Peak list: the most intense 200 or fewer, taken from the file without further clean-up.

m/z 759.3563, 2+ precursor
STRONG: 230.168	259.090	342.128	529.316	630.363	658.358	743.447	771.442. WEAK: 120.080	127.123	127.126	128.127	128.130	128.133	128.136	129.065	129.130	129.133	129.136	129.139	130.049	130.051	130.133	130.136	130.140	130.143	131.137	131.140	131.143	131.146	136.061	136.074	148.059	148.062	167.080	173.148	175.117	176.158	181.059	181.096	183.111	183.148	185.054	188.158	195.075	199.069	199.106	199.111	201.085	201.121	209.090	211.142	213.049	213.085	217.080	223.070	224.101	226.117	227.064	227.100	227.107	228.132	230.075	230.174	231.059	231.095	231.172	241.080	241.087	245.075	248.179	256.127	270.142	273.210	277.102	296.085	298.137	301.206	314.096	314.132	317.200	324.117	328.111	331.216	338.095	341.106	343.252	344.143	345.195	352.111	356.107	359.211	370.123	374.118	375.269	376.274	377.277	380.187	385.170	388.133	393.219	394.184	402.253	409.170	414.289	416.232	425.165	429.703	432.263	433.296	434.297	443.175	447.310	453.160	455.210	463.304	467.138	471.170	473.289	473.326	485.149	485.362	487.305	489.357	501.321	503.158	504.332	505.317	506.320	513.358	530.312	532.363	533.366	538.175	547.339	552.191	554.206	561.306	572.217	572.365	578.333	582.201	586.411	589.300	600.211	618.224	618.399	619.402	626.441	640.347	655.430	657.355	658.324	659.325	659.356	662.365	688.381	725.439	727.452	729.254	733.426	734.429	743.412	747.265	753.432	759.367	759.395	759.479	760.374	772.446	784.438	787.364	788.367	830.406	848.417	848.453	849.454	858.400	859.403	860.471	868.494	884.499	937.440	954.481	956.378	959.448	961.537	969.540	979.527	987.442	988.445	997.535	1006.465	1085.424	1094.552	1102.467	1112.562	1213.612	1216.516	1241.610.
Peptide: (+229.16)-EGLELPEDEEE
Assignment confidence: 99%
Modified residues: a TMT 6/10/11-plex tag on the N-terminus
Elemental formula: C61[13C]4H101N12[15N]O28
Theoretical neutral mass: 1516.6984 Da
Precursor mass error: -0.2 ppm
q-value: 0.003
Precursor neutral mass: 1516.698 Da
Termini: one end was not made by the enzyme
Order taken from the database: none
Interpreted peaks: y1 (148.059) | y2 (277.102) | y6 (747.265) | y9 (1102.467) | b1 (359.211) | b2 (416.232) | b3 (529.316) | b4 (658.358) | b5 (771.442) | b6 (868.494) | b7 (997.535) | b8 (1112.562) | b9 (1241.610) | y1-H2O (130.049) | y2-H2O (259.090) | y3-H2O (388.133) | y4-H2O (503.158) | y6-H2O (729.254) | b4-H2O (640.347) | b5-H2O (753.432) | b7-H2O (979.527) | b8-H2O (1094.552) | a1 (331.216) | a3 (501.321) | a4 (630.363) | a5 (743.447) | a7 (969.540) | a9 (1213.612) | internal LP-CO (183.148) | internal PE-CO (199.106) | internal PE-H2O (209.090) | internal LP (211.142) | internal ED-CO (217.080) | internal ED-H2O (227.064) | internal PE (227.100) | internal ED (245.075) | internal PED-H2O (324.117) | internal PED (342.128) | internal EDE-H2O (356.107) | internal EDE (374.118) | internal LPED (455.210) | internal PEDE (471.170) | internal PEDEE (600.211) | tag ion (230.168) | reporter ion (127.123) | reporter ion (127.126) | reporter ion (128.127) | reporter ion (128.130) | reporter ion (128.133) | reporter ion (128.136) | reporter ion (129.130) | reporter ion (129.133) | reporter ion (129.136) | reporter ion (129.139) | reporter ion (130.133) | reporter ion (130.136) | reporter ion (130.140) | reporter ion (130.143) | reporter ion (131.137) | reporter ion (131.140) | reporter ion (131.143) | reporter ion (131.146) | b4 iso1 (659.356) | b5 iso1 (772.446)

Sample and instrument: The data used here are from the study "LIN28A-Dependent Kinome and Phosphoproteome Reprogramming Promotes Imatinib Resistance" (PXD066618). The sample originates from Homo sapiens. The study compares the proteome and phosphoproteome of the K562 chronic myeloid leukemia cell line with an imatinib-resistant derivative (ImR), cultured with or without imatinib, to find mediators of tyrosine kinase inhibitor resistance. Further TMT plexes compare ImR cells with LIN28A shRNA knockdown against scrambled control, and K562 cells overexpressing LIN28A against empty vector. Each run is a high-pH fraction of one multiplexed TMT-11plex pool, so conditions are mixed within each run. The sample: material: cells; medium: IMDM with GlutaMAX and 10% fetal bovine serum; extract: pSer/pThr phosphopeptides (Ti4+-IMAC). Protease used: trypsin. MS/MS on Q Exactive Plus, fragmentation by HCD.